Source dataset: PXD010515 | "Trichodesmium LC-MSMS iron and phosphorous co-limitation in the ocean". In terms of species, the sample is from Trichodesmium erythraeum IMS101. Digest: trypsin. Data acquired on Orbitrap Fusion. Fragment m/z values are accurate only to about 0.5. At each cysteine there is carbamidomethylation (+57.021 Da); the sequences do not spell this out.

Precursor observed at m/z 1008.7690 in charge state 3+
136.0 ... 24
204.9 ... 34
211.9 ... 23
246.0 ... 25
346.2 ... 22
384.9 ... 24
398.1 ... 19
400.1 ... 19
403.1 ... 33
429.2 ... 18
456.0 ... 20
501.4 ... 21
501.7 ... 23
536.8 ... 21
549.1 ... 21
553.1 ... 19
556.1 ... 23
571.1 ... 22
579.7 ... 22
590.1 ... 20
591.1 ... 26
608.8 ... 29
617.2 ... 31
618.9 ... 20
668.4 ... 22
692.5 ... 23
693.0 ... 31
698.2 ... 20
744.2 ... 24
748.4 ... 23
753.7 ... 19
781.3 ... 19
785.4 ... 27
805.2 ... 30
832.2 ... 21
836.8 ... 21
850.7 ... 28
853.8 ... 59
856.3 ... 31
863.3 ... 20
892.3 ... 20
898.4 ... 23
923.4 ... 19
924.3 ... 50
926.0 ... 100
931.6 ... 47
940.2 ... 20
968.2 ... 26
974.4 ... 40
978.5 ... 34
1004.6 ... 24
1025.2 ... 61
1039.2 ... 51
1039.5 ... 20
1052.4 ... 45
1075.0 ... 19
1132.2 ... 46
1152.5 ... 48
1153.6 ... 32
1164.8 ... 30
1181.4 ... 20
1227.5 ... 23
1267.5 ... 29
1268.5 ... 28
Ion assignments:
m/z 403.1: y3
m/z 924.3: y7
m/z 1039.5: y8
m/z 1152.5: y9
m/z 1267.5: y10
m/z 850.7: y14++
m/z 204.9: b2
m/z 863.3: b8
m/z 136.0: immonium Y
m/z 1153.6: y9 isotope
m/z 1268.5: y10 isotope
Peptide: GM(+15.99)EDGIDEGM(+15.99)SAVTGQFDIDWGDYQKK
Assignment confidence: high
Calculated mass: 3023.2801 Da | Precursor error: +1.7 ppm | Bond coverage: 8 of 26 | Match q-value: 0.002 | Species: Trichodesmium erythraeum | Order not fixed by the main ion series: G1-M2, E3-E8, G9-V13, T14-F17, W21-Y24, Q25-K27